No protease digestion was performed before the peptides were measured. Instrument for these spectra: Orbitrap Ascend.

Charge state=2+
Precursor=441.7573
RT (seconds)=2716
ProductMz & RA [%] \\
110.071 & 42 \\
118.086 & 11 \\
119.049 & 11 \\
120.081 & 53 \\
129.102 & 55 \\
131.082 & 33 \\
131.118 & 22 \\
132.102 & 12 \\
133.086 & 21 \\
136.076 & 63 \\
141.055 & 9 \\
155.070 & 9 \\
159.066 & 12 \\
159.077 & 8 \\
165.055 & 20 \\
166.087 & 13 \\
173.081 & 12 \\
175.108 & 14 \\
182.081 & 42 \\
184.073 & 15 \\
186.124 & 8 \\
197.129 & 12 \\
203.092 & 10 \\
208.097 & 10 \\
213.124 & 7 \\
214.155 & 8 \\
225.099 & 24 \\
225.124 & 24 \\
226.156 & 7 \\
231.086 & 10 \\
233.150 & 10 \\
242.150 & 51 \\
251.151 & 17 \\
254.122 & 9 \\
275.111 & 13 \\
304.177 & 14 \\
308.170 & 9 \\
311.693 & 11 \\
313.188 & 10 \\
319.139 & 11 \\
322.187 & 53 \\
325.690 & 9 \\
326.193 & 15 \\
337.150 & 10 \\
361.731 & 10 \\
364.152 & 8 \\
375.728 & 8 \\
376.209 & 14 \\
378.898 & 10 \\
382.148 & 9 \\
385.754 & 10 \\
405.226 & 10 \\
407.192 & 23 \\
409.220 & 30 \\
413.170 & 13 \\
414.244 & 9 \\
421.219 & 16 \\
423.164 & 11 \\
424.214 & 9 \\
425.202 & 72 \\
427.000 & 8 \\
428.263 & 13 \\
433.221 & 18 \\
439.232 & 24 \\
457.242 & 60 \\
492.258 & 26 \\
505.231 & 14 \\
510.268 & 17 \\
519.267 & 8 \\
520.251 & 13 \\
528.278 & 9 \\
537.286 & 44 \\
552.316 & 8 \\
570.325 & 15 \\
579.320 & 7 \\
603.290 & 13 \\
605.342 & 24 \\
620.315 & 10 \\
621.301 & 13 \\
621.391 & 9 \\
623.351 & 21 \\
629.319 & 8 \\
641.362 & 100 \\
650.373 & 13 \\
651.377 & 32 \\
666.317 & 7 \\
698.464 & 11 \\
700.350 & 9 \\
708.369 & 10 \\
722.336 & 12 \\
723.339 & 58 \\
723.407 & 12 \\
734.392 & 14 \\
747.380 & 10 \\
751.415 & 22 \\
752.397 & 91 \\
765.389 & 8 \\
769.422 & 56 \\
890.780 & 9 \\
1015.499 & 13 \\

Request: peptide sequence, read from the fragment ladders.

Given a precursor m/z of 441.7573 and a charge of 2+, the neutral mass equals 881.500 Da.

We read the y series from the C-terminus, starting from water plus a proton (19.018):
y1 132.102: +113.084 = L/I
y2 233.150: +101.048 = T
y4 457.242: +224.092 = a gap (could be H + S, in either order)
y5 570.325: +113.083 = L/I
y6 641.362: +71.037 = A
y7 769.422: +128.060 = Q
How far from the last y ion to MH+? 113.09 = L/I

Series: b; read from: N-terminus; start: a proton (1.007):
b2 242.150: +241.143 = a gap (could be L/I + Q, in either order)
b3 313.188: +71.038 = A
b? 751.415: +438.227 = a gap, not read here
Difference between MH+ less water and the last b ion: 113.08 = L/I

Combined: LQAL<224.092>TL. These steps give only the mass of each gap. Read L as L or I.

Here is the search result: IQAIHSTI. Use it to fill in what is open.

The gap of 224.092 is HS, calculated 224.091.
Calculated mass 881.497 Da; observed 881.500 Da.

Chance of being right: 0.99
Peak annotations: 132.102 y1 +I, 233.150 y2 +T, 457.242 y4 +HS, 570.325 y5 +I, 641.362 y6 +A, 769.422 y7 +Q, 242.150 b2 +IQ, 313.188 b3 +A, 751.415 b7, 376.209 b7^2+, 439.232 y4-18, 552.316 y5-18, 623.351 y6-18, 752.397 y7-17, 225.124 b2-17, 734.392 b7-17, 214.155 a2, 322.187 int AIH, 409.220 int AIHS, 110.071 Imm-H